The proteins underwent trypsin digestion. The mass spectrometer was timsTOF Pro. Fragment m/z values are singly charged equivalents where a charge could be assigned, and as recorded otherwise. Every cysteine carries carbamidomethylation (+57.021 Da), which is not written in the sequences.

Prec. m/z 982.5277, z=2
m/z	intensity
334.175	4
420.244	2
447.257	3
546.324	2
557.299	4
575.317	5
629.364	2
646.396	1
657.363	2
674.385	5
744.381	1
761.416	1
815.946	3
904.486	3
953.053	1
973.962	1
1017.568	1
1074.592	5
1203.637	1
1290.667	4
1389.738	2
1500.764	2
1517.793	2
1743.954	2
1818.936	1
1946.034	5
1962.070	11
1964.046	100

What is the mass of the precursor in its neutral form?
(m/z − 1.00728) × 2 = 1963.041 Da.

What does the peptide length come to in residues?
Residues: 18.

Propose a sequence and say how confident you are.
YGLLQVSEGLSFLHSSVK
Match probability: 99%

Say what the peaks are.
334.175  b3
420.244  y4
447.257  b4
557.299  y5
575.317  b5
657.363  b6-NH3
674.385  b6
761.416  b7
815.946  y15++
904.486  y8
1017.568  y9
1074.592  y10
1203.637  y11
1290.667  y12
1389.738  y13
1500.764  y14-NH3
1517.793  y14
1743.954  y16
1964.046  p

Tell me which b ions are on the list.
b3, b4, b5, b6 and b7.

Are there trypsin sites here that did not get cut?
No missed sites.

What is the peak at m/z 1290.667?
The identity of the m/z 1290.667 peak is y12: the last 12 residues (SEGLSFLHSSVK), charge 1+.

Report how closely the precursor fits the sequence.
The m/z should be 982.5280 in theory, so the error is -0.3 ppm.